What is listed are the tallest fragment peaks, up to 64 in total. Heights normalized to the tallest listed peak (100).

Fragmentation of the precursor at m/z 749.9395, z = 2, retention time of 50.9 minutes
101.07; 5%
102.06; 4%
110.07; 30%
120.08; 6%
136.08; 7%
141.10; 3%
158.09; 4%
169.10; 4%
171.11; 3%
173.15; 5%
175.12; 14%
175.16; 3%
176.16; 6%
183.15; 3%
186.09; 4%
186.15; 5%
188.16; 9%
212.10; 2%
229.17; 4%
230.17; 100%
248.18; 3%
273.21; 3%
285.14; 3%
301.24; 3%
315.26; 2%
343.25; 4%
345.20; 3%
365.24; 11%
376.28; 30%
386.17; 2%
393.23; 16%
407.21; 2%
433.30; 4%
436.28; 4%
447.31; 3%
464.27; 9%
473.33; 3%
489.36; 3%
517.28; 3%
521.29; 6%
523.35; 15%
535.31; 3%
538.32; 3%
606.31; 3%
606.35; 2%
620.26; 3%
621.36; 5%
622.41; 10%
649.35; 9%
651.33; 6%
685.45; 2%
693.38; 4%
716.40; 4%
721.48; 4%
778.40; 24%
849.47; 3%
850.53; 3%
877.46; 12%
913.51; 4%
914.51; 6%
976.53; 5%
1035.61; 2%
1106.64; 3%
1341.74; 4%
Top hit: (+229.16)-YAGQEVVFK(+229.16) (near certain, 99%)
Modified residues: a TMT 6/10/11-plex tag on the N-terminus and a TMT 6/10/11-plex tag on K9
Elemental formula: C65[13C]8H113N13[15N]2O18
Precursor mass error: +3.2 ppm
Backbone bonds with an ion: 8 of 8
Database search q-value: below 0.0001
From protein: Kinesin-like protein KIF13A (Kif13a, Q9EQW7)
Residues: 72-80
Organism: Mus musculus
Residues the ladder does not order: none
Peaks accounted for:
376.28: y1 +K(+229.16)
523.35: y2 +F
622.41: y3 +V
721.48: y4 +V
1035.61: y7 +GQE
1106.64: y8 +A
393.23: b1 +(+229.16)-Y
464.27: b2 +A
521.29: b3 +G
649.35: b4 +Q
778.40: b5 +E
877.46: b6 +V
976.53: b7 +V
365.24: a1
436.28: a2
621.36: a4
849.47: a6
386.17: int(AGQE)
101.07: immonium Q
102.06: immonium E
120.08: immonium F
136.08: immonium Y
230.17: whole tag

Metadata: Derived from Mus musculus. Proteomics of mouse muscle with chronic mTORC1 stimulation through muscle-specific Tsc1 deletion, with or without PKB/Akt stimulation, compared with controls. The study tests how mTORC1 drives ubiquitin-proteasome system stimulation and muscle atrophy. Gastrocnemius or tibialis anterior lysed in SDC, trypsin digested, TMT 10-plex labeled, high-pH fractionated into 12 fractions; nanoLC (EASY-nLC 1000, C18, 90 min gradient) on Q Exactive HF, HCD. Sample conditions: material: skeletal muscle. Proteolysis: trypsin. Mass spectrometer used: Q Exactive HF.